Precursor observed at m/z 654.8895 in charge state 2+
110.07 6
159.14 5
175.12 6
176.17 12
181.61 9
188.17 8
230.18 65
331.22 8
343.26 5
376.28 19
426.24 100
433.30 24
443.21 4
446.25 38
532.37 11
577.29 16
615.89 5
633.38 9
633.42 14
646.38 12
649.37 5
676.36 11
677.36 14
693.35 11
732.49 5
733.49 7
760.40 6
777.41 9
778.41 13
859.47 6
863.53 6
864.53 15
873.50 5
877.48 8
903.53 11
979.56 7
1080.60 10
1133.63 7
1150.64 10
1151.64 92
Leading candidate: [TMT6plex]-TDMVTVGK[TMT6plex]
Confidence: 99%
Mods: a TMT 6/10/11-plex tag on the N-terminus and a TMT 6/10/11-plex tag on K8 | Formula: C51[13C]8H103N11[15N]2O17S | Mass error: +9.1 ppm | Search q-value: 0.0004 | Species: Escherichia coli | Measured neutral mass: 1307.764 Da | Specificity: one end was not made by the enzyme
Explained peaks: 331.22 = b1 | 376.28 = y1 | 433.30 = y2 | 446.25 = b2 | 532.37 = y3 | 577.29 = b3 | 633.42 = y4 | 646.38 = precursor-NH3++ | 676.36 = b4 | 732.49 = y5 | 777.41 = b5 | 863.53 = y6

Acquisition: Source organism: Escherichia coli. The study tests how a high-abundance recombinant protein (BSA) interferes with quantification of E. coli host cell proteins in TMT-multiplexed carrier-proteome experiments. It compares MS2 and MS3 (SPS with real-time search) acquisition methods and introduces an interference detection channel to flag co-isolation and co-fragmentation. Sample details: strain: DH5-alpha; material: cell lysate digest; medium: LB broth. Peptides were generated by digestion with trypsin. MS/MS on Orbitrap Fusion, fragmentation by HCD.